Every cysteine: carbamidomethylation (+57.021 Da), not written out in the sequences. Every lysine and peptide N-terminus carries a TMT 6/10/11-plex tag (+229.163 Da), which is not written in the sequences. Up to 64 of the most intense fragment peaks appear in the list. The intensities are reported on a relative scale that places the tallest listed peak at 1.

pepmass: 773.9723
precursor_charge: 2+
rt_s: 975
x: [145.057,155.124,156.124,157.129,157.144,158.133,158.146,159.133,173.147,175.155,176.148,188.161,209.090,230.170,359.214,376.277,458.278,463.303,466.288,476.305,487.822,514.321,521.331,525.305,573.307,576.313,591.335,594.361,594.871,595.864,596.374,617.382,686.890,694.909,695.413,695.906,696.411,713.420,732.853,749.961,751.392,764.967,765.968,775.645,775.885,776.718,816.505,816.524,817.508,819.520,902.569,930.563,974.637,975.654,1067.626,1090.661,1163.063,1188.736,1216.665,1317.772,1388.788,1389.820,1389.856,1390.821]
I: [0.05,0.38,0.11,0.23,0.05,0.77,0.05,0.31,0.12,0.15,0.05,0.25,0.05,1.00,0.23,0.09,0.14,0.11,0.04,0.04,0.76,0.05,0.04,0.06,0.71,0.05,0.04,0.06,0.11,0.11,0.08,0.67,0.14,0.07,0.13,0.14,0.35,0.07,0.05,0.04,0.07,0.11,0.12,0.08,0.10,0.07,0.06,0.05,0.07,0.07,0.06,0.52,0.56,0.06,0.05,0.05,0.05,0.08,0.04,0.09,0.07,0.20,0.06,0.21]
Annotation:
m/z 230.170: tag ion
m/z 359.214: b(1)
m/z 376.277: y(1)
m/z 458.278: b(2)
m/z 463.303: y(2)
m/z 487.822: y(5)++
m/z 514.321: b(5)++
m/z 573.307: b(3)
m/z 594.871: y(7)++
m/z 617.382: y(4)
m/z 764.967: p-H2O++
m/z 902.569: a(4)
m/z 930.563: b(4)
m/z 974.637: y(5)
m/z 1067.626: b(6)-NH3
m/z 1188.736: y(7)
Match: EVDKPGSK
P(correct): 98%
Alternative assignments: none
Monoisotopic mass: 1545.9335 Da
Precursor error: -2.2 ppm
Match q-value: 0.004
From protein: Ribosomal protein L3 (HaLaN_24324, A0A6A0A2R5)
Protein positions: 59-66
Order not shown by the fragments: none

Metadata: Experimental condition: organism: Haematococcus pluvialis; material: extracellular vesicles from culture medium; treatment: high light (350 µmol/m2/s) and sodium acetate (45 mM) stress; extract: exosome protein extraction kit, tryptic peptides; method: TMT labelling, HPLC fractionation, LC-MS/MS. Protease used: trypsin.